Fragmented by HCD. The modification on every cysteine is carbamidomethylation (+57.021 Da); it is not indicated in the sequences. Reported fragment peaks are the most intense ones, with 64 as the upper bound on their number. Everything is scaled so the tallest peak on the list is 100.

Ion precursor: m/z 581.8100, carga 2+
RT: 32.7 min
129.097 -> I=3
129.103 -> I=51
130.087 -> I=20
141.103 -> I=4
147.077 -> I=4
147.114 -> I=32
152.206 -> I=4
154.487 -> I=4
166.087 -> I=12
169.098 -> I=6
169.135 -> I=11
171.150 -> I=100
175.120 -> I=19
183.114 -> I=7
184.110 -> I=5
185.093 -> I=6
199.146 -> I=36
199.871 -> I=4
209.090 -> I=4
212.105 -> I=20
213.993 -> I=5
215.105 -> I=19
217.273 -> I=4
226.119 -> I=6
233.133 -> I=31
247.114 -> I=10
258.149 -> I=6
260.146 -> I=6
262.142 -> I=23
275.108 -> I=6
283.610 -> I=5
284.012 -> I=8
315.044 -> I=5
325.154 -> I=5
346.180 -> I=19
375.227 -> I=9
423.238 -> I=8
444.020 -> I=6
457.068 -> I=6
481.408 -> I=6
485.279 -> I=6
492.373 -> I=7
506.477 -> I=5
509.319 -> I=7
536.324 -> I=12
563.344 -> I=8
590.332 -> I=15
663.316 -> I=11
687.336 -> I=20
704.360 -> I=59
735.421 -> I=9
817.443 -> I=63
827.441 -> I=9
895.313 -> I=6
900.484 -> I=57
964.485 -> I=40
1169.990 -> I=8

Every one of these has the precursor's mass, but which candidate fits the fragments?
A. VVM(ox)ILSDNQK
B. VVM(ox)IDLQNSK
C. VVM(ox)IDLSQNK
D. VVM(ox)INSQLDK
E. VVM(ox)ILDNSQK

Choice D, VVM(ox)INSQLDK. Compare the matched b and y ions: 6 for A, 6 for B, 6 for C, 8 for D and 6 for E.

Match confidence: good, 90%
Fragment annotation:
129.103: y1-H2O
130.087: y1-NH3
147.114: y1
171.150: a2
199.146: b2
247.114: internal VM(ox)
262.142: y2
346.180: b3
375.227: y3
485.279: y4-H2O
687.336: y6-NH3
704.360: y6
817.443: y7
900.484: y8-CH4SO
964.485: y8